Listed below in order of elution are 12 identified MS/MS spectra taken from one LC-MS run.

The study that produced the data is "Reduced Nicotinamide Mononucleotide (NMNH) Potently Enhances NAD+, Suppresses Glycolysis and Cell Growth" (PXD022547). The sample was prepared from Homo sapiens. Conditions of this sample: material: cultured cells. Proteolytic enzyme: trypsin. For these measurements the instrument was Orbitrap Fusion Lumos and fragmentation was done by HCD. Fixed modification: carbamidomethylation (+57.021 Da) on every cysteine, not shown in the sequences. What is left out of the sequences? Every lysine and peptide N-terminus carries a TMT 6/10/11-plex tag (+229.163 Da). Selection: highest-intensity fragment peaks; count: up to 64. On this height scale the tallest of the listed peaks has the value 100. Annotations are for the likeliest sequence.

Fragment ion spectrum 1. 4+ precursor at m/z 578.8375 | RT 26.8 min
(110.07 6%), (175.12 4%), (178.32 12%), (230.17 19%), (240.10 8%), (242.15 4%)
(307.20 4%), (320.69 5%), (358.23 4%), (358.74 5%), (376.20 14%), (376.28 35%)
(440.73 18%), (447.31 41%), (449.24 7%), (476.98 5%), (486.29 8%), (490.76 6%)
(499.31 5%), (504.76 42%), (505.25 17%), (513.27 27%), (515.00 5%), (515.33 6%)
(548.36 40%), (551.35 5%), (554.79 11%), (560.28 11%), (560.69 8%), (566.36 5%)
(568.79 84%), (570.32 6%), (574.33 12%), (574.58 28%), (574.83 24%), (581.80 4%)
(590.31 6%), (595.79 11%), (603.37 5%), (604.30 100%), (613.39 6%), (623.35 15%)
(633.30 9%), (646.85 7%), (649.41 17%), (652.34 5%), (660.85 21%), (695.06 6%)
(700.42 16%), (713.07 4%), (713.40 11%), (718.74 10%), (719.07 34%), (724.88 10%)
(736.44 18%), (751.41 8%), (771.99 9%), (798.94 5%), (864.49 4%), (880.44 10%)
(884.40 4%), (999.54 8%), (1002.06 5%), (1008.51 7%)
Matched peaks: 175.12: y1+, 633.30: y5+, 884.40: y7+, 798.94: y11++, 358.74: b2++, 476.98: b6+++, 771.99: b7++, 515.00: b7+++, 560.69: b8+++, 603.37: b9+++, 713.40: b12+++, 574.33: precursor-H2O++++, 574.58: precursor-NH3++++, 110.07: imm H, 230.17: tag ion, 515.33: b7+++ isotope, 574.83: precursor-NH3++++ isotope
Candidates:
1. KELKLENHQENSR, 90%
Bonds covered: 6 of 12
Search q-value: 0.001
Organism: Homo sapiens

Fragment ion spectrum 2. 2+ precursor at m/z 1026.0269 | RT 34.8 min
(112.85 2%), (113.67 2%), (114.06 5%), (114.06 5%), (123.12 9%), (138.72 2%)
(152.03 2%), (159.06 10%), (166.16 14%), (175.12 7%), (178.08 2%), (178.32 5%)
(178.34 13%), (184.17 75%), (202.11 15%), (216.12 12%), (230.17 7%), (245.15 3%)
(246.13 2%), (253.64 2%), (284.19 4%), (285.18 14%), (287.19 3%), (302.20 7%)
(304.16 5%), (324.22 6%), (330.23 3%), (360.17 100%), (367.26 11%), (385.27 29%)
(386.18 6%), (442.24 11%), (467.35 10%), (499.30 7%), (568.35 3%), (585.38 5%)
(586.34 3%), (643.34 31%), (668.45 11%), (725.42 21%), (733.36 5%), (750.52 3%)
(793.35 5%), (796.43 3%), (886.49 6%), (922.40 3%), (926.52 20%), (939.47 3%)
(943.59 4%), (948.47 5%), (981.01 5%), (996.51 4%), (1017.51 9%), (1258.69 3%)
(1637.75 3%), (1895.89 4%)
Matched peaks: 175.12: y1+, 304.16: y2+, 793.35: y6+, 922.40: y7+, 733.36: y10++, 287.19: b1+, 586.34: b4+, 943.59: b5+, 1258.69: b8+, 330.23: a2+, 1017.51: precursor-NH3++, 230.17: tag ion
Candidates:
1. GAVEKGEELSCEER, 90%
Bonds covered: 7 of 13
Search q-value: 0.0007
Organism: Homo sapiens

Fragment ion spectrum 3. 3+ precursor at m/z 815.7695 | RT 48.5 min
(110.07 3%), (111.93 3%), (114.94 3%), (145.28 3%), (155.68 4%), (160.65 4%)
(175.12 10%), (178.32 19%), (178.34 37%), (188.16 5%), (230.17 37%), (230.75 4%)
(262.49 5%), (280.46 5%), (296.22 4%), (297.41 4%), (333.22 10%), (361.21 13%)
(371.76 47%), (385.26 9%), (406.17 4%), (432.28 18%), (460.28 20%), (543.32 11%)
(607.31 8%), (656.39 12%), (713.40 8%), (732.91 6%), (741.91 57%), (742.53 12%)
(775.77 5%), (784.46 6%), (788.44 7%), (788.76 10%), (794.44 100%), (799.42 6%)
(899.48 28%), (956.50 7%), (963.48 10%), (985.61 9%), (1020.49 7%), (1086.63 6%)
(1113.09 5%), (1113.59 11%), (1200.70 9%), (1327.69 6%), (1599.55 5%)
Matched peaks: 175.12: y1+, 385.26: y3+, 742.53: y4+, 371.76: y4++, 985.61: y7+, 1086.63: y8+, 1200.70: y9+, 713.40: y11++, 741.91: y12++, 799.42: y13++, 361.21: b1+, 460.28: b2+, 607.31: b3+, 963.48: b6+, 1020.49: b7+, 732.91: y12-H2O++, 543.32: b3-CH4SO+, 784.46: b5-CH4SO+, 899.48: b6-CH4SO+, 333.22: a1+, 432.28: a2+, 794.44: precursor-CH4SO+++, 230.17: tag ion
Candidates:
1. MVM(+15.99)IQDGPQNTGADKPLR, 99%
Bonds covered: 12 of 17
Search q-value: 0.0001
Organism: Homo sapiens

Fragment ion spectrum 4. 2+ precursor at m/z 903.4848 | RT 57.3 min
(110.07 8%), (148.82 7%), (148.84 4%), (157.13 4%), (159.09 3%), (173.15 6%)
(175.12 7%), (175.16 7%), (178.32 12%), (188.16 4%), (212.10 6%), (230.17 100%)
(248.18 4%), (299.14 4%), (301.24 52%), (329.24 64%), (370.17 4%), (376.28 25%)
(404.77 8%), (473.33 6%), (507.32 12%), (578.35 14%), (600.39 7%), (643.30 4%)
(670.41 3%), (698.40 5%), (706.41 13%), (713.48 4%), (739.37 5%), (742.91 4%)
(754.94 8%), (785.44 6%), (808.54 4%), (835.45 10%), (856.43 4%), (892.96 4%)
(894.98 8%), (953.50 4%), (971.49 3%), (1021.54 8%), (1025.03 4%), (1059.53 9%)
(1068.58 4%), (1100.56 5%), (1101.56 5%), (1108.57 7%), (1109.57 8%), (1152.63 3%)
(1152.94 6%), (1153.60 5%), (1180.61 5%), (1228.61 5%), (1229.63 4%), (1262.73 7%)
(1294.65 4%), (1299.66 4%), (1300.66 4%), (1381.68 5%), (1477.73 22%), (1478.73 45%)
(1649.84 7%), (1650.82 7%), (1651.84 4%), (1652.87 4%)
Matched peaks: 376.28: y1+, 507.32: y2+, 578.35: y3+, 706.41: y4+, 835.45: y5+, 1021.54: y6+, 1108.57: y7+, 1477.73: y11+, 739.37: y11++, 329.24: b1+, 698.40: b5+, 785.44: b6+, 1100.56: b8+, 1228.61: b9+, 1299.66: b10+, 953.50: b7-H2O+, 301.24: a1+, 670.41: a5+, 894.98: precursor-NH3++, 299.14: PSN internal, 370.17: PSNA internal, 159.09: imm W, 230.17: tag ion, 1101.56: b8+ isotope, 1109.57: y7+ isotope, 1300.66: b10+ isotope
Candidates:
1. VPSNASWEQAMK, 99%
Bonds covered: 8 of 11
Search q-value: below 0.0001

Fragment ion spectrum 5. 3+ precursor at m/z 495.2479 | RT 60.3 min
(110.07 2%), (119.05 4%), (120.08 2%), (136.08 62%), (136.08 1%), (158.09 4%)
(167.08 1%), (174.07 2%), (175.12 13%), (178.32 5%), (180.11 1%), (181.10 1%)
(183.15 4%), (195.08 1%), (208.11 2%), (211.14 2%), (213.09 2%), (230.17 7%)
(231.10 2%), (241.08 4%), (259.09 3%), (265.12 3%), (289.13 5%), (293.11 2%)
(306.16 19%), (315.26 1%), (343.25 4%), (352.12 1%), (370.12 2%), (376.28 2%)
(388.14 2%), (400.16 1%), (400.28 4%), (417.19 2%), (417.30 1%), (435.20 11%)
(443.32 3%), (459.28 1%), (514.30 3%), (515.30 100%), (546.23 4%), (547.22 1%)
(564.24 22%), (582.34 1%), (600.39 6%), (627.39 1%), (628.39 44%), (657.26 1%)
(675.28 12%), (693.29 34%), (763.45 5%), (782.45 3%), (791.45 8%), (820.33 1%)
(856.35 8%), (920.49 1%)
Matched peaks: 175.12: y1+, 306.16: y2+, 435.20: y3+, 564.24: y4+, 693.29: y5+, 856.35: y6+, 343.25: b1+, 400.28: b2+, 515.30: b3+, 628.39: b4+, 791.45: b5+, 920.49: b6+, 158.09: y1-NH3+, 289.13: y2-NH3+, 417.19: y3-H2O+, 546.23: y4-H2O+, 675.28: y5-H2O+, 315.26: a1+, 600.39: a4+, 763.45: a5+, 231.10: EE-CO internal, 241.08: EE-H2O internal, 259.09: EE internal, 265.12: YE-CO internal, 293.11: YE internal, 370.12: EEE-H2O internal, 388.14: EEE internal, 136.08: imm Y, 230.17: tag ion
Candidates:
1. LGDLYEEEMR, 99%
Bonds covered: 9 of 9
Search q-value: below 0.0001
Organism: Homo sapiens

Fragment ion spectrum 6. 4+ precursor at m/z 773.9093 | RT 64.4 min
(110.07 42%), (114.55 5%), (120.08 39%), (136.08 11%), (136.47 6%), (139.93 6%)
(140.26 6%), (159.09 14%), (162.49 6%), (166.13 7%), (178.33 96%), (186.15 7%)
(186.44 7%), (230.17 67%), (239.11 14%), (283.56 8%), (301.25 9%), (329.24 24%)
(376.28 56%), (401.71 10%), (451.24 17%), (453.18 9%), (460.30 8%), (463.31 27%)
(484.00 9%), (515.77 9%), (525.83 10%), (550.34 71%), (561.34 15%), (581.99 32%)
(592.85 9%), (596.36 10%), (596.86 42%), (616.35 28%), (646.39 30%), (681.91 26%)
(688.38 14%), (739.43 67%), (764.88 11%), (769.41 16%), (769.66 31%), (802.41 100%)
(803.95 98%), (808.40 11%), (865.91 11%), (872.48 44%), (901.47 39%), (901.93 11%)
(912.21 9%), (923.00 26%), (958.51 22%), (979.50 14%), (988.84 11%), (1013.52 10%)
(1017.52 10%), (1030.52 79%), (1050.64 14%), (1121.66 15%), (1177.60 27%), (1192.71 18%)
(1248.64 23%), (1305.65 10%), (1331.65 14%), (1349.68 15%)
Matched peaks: 376.28: y1+, 460.30: y4++, 1050.64: y5+, 525.83: y5++, 561.34: y6++, 1192.71: y7+, 596.86: y7++, 646.39: y8++, 681.91: y9++, 739.43: y10++, 803.95: y11++, 872.48: y12++, 581.99: y12+++, 923.00: y13++, 958.51: y14++, 329.24: b1+, 616.35: b4+, 802.41: b6+, 1030.52: b8+, 1177.60: b9+, 1248.64: b10+, 1349.68: b11+, 808.40: b13++, 865.91: b14++, 301.25: a1+, 769.41: precursor-H2O++++, 769.66: precursor-NH3++++, 239.11: TH internal, 110.07: imm H, 120.08: imm F, 230.17: tag ion
Candidates:
1. VTGEADVEFATHEDAVAAMAKDK, 99%
Bonds covered: 16 of 22
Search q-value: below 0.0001
Organism: Homo sapiens

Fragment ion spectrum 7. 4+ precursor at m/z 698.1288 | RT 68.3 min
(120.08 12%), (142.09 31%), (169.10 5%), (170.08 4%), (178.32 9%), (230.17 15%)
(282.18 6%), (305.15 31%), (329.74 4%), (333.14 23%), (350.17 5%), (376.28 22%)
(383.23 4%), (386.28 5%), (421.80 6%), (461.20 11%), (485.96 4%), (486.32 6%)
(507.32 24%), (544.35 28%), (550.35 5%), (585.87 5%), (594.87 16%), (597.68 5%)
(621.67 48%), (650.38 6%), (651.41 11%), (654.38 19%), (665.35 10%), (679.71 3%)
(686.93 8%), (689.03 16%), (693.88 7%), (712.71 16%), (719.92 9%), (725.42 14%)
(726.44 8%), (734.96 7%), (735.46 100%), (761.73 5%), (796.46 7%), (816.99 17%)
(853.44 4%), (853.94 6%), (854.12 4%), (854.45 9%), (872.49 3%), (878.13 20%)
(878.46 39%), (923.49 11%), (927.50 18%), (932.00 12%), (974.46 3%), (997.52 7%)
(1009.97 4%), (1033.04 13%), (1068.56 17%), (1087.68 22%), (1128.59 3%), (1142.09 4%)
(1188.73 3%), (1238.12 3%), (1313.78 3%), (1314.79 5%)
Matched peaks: 376.28: y1+, 507.32: y2+, 654.38: y3+, 725.42: y4+, 796.46: y5+, 927.50: y6+, 974.46: y14++, 1009.97: y15++, 329.74: b2++, 386.28: b3++, 421.80: b4++, 486.32: b5++, 550.35: b6++, 585.87: b7++, 650.38: b8++, 485.96: b9+++, 932.00: b12++, 621.67: b12+++, 997.52: b13++, 665.35: b13+++, 1033.04: b14++, 689.03: b14+++, 1068.56: b15++, 712.71: b15+++, 1142.09: b16++, 761.73: b16+++, 719.92: b9-NH3++, 923.49: b12-NH3++, 120.08: imm F, 230.17: tag ion
Candidates:
1. AKLAEQAERYEDMAAFMK, 99%
Bonds covered: 14 of 17
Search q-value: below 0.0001
Organism: Homo sapiens

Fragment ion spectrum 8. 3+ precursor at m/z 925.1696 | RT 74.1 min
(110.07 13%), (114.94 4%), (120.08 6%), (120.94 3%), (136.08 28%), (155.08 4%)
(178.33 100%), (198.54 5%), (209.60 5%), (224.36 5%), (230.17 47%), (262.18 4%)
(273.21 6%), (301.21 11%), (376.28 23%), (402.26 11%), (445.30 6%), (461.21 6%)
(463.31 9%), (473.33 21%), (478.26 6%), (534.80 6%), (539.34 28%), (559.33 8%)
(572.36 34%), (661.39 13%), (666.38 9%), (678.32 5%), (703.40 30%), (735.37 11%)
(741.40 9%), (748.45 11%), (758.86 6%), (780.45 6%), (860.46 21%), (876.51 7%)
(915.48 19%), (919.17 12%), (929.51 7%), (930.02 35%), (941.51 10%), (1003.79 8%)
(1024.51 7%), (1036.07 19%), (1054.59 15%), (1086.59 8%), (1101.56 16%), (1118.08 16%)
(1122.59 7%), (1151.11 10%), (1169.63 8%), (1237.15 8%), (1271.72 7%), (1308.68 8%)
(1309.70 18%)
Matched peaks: 376.28: y1+, 539.34: y2+, 741.40: y4+, 941.51: y6+, 1054.59: y7+, 1169.63: y8+, 930.02: y12++, 1036.07: y14++, 1101.56: y15++, 1151.11: y16++, 1237.15: y18++, 301.21: b1+, 402.26: b2+, 572.36: b4+, 703.40: b5+, 915.48: b7+, 860.46: b12++, 1118.08: b17++, 273.21: a1+, 445.30: a3+, 919.17: precursor-H2O+++, 120.08: imm F, 136.08: imm Y, 230.17: tag ion
Candidates:
1. ATAVMPDGQFKDISLSDYK, 99%
Bonds covered: 12 of 18
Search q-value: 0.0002
Organism: Homo sapiens

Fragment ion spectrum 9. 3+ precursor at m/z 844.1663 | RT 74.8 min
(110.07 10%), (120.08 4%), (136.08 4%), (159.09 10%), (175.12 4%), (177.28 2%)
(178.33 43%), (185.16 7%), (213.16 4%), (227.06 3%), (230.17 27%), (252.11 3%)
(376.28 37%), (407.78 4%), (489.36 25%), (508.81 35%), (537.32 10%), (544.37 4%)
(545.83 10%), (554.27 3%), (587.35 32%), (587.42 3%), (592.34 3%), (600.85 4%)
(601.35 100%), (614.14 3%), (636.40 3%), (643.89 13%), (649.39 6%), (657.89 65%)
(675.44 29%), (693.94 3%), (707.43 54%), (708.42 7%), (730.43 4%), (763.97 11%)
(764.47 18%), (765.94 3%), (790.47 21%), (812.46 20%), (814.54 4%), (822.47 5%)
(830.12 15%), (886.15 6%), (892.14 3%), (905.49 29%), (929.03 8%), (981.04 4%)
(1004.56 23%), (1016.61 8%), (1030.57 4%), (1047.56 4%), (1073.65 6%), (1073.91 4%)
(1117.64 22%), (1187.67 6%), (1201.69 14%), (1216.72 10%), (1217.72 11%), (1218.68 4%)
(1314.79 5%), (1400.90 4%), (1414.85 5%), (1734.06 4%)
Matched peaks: 376.28: y1+, 489.36: y2+, 675.44: y3+, 790.47: y4+, 905.49: y5+, 1004.56: y6+, 1117.64: y7+, 1216.72: y8+, 587.42: b1+, 407.78: b3++, 1016.61: b5+, 508.81: b5++, 537.32: b6++, 1201.69: b7+, 601.35: b7++, 1314.79: b8+, 657.89: b8++, 707.43: b9++, 763.97: b10++, 649.39: b8-NH3++, 185.16: IV-CO internal, 213.16: IV internal, 159.09: imm W, 230.17: tag ion, 764.47: b10++ isotope, 1217.72: y8+ isotope
Candidates:
1. KVQSDGQIVLVDDWIK, 99%
Bonds covered: 13 of 15
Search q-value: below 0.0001
Organism: Homo sapiens

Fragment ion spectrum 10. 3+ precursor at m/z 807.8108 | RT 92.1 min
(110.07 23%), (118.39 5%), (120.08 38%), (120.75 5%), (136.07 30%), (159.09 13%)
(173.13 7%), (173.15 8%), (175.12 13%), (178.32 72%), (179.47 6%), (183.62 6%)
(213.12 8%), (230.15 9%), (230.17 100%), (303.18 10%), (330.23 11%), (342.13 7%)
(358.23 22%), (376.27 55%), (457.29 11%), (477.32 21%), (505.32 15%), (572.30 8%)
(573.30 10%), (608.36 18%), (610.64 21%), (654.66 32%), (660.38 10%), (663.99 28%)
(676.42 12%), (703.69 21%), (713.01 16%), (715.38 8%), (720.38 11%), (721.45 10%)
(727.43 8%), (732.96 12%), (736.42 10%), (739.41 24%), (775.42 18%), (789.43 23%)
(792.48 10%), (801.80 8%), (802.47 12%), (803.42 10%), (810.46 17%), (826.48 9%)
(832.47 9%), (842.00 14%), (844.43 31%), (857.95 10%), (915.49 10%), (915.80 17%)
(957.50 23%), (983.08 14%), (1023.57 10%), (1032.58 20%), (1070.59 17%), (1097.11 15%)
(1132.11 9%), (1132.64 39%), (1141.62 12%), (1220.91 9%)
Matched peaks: 376.27: y1+, 505.32: y2+, 739.41: y4+, 810.46: y5+, 676.42: y8++, 732.96: y9++, 983.08: y13++, 358.23: b1+, 457.29: b2+, 715.38: b4+, 844.43: b5+, 957.50: b6+, 1070.59: b7+, 1141.62: b8+, 842.00: b11++, 1023.57: b14++, 330.23: a1+, 801.80: precursor-H2O+++, 120.08: imm F, 230.17: tag ion
Candidates:
1. QVEEEILALKASFEK, 99%
Bonds covered: 11 of 14
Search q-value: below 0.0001
Organism: Homo sapiens

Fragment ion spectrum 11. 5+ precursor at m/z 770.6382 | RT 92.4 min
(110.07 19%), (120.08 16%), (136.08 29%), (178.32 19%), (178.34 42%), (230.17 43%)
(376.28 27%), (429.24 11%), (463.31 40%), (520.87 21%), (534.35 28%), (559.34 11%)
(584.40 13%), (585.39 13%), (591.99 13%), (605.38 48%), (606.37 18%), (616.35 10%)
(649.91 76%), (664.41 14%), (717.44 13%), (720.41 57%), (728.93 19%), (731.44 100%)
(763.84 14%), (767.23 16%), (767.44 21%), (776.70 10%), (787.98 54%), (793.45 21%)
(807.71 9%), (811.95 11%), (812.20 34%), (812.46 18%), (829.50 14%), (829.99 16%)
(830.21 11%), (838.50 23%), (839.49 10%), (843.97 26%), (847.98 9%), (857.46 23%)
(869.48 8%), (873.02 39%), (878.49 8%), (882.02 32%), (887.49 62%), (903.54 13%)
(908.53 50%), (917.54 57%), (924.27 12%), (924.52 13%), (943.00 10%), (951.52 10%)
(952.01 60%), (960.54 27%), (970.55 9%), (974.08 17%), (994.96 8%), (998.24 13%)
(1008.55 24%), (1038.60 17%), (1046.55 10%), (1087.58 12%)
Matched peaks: 376.28: y1+, 463.31: y2+, 534.35: y3+, 605.38: y4+, 720.41: y5+, 857.46: y6+, 429.24: y6++, 970.55: y7+, 664.41: y8++, 728.93: y9++, 793.45: y10++, 843.97: y11++, 887.49: y12++, 591.99: y12+++, 952.01: y13++, 1008.55: y14++, 1087.58: y16++, 584.40: b3+, 520.87: b5++, 585.39: b6++, 649.91: b7++, 731.44: b8++, 787.98: b9++, 838.50: b10++, 882.02: b11++, 917.54: b12++, 974.08: b13++, 1038.60: b14++, 960.54: b19+++, 998.24: b20+++, 878.49: y12-H2O++, 943.00: y13-H2O++, 829.50: b10-H2O++, 829.99: b10-NH3++, 873.02: b11-H2O++, 908.53: b12-H2O++, 767.23: precursor-NH3^5, 616.35: KEE internal, 110.07: imm H, 136.08: imm Y, 230.17: tag ion, 767.44: precursor-NH3^5 isotope
Candidates:
1. LQLVKEEYITSALESTEEKLHDAASK, 99%
Bonds covered: 22 of 25
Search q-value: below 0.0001
Organism: Homo sapiens

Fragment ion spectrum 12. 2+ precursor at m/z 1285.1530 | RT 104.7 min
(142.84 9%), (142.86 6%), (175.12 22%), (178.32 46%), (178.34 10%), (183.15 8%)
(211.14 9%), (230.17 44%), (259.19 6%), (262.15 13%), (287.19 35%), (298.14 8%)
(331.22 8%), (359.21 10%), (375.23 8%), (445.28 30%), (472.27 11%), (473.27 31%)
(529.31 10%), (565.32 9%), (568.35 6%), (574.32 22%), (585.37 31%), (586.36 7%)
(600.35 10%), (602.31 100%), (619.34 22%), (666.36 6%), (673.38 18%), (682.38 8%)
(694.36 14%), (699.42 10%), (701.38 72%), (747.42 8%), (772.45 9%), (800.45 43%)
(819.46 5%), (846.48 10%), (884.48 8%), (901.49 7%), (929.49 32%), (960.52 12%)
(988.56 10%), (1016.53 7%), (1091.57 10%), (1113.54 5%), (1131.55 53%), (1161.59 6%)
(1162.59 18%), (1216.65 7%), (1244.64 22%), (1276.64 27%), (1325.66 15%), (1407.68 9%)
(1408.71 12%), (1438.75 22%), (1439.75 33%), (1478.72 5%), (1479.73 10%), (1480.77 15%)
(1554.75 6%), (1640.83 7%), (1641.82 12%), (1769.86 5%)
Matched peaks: 175.12: y1+, 262.15: y2+, 375.23: y3+, 585.37: y5+, 699.42: y6+, 846.48: y7+, 960.52: y8+, 1091.57: y9+, 1162.59: y10+, 1325.66: y11+, 1438.75: y12+, 1640.83: y14+, 1769.86: y15+, 287.19: b1+, 473.27: b2+, 602.31: b3+, 701.38: b4+, 800.45: b5+, 929.49: b6+, 1016.53: b7+, 1131.55: b8+, 1244.64: b9+, 1407.68: b10+, 1478.72: b11+, 568.35: y5-NH3+, 682.38: y6-NH3+, 1113.54: b8-H2O+, 259.19: a1+, 445.28: a2+, 574.32: a3+, 673.38: a4+, 772.45: a5+, 901.49: a6+, 1276.64: precursor-NH3++, 183.15: PI-CO internal, 211.14: PI internal, 230.17: tag ion, 1439.75: y12+ isotope, 1641.82: y14+ isotope
Candidates:
1. GWEVVESDLYAMNFNPIISR, 99%
Bonds covered: 18 of 19
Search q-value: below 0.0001
Organism: Homo sapiens